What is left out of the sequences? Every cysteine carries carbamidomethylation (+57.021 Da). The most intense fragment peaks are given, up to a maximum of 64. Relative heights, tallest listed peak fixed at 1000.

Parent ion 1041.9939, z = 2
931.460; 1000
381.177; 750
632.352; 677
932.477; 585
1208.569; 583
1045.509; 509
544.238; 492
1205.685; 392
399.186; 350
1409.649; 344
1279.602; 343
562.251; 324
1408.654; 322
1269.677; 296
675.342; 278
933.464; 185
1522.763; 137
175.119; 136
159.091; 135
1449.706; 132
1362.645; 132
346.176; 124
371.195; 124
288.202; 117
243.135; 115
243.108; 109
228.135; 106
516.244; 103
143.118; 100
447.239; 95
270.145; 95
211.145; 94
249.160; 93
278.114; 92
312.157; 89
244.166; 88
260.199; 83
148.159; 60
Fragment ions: 159.091 (imm(W)) | 175.119 (y1+) | 243.135 (internal-LE) | 278.114 (internal-YN) | 288.202 (y2+) | 312.157 (b3+) | 371.195 (a4+) | 381.177 (b4-H2O+) | 399.186 (b4+) | 544.238 (b5-H2O+) | 562.251 (b5+) | 632.352 (y5+) | 675.342 (b6+) | 931.460 (y8+) | 1045.509 (y9+) | 1208.569 (y10+) | 1279.602 (y11+) | 1408.654 (y12+) | 1409.649 (y12+ M+1)
Proposed peptide: [Gln->pyro-Glu]-QSLSYLEAYNPSDGTWLR
P(correct): 0.99
Competing matches: -
Monoisotopic mass: 2081.9694 Da; Intensity explained: 69%; Bonds covered: 11 of 17; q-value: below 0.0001; Protein match: Kelch-like ECH-associated protein 1 (KEAP1, Q14145); Neutral mass: 2081.973 Da; Residues the ladder does not order: Q1-L3, P11-D13, G14-W16

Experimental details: The biological material was derived from Homo sapiens. Paclitaxel-arrested 293T cells lysed, anti-FLAG immunoprecipitation, SDS-PAGE, in-gel tryptic digestion; nano-LC C18 120 min gradient, Q Exactive HF-X DDA, ion trap CID MS/MS; Sequest HT/Proteome Discoverer and SAINT scoring. Experimental condition: strain: HEK293T; material: cells; treatment: paclitaxel (mitotic arrest); time: mitosis; medium: DMEM with 10% fetal bovine serum; extract: anti-FLAG immunoprecipitation, in-gel digest. Digested with trypsin. Fragmentation | HCD.